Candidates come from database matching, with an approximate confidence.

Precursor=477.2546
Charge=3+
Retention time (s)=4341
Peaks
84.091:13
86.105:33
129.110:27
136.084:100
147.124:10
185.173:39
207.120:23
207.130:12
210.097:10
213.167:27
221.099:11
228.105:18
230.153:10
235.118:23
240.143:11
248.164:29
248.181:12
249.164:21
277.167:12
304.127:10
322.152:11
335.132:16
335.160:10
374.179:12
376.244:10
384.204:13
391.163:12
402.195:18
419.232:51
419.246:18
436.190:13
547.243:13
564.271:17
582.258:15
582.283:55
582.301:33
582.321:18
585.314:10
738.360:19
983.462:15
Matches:
- VIYASSAGVYGNTK | 0.90
Mods: none | Share of listed intensity explained: 25% | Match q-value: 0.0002
Peaks accounted for: y2 = 248.164; y4 = 419.232; y5 = 582.283; y10 = 983.462; y2-H2O = 230.153; y4-NH3 = 402.195; y5-H2O = 564.271; internal YGN = 335.132

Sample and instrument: Sample details: organism: Helicobacter pylori. Digestion was done with trypsin.